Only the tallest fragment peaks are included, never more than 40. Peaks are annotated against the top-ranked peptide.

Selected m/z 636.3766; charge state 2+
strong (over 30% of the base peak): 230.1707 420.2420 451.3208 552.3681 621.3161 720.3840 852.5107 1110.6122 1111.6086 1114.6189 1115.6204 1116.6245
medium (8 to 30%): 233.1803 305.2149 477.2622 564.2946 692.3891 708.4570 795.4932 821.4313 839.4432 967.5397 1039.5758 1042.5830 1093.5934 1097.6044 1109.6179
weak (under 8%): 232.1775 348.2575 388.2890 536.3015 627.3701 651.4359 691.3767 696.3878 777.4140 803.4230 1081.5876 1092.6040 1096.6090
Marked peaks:
intact tag 305.2149
b1 420.2420
y1 451.3208
b2 477.2622
a3 536.3015
y2 552.3681
b3 564.2946
b4 621.3161
precursor-18^2 627.3701
y3 651.4359
a5 692.3891
y4 708.4570
b5 720.3840
y5 795.4932
b6-18 803.4230
b6 821.4313
y6 852.5107
Best candidate: (+304.21)-DGSGVTK(+304.21), 99%
Modifications: a TMTpro tag on the N-terminus and a TMTpro tag on K7; Chemical formula: C42[13C]14H96N10[15N]4O18; Intensity explained: 41%; Protein: DNA replication licensing factor MCM6 (MCM6, Q14566); Protein's organism: Homo sapiens

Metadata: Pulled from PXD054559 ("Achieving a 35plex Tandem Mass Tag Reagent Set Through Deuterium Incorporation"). The sample was prepared from Homo sapiens. Conditions of this sample: material: cells. Digestion: trypsin. Dissociation method: HCD.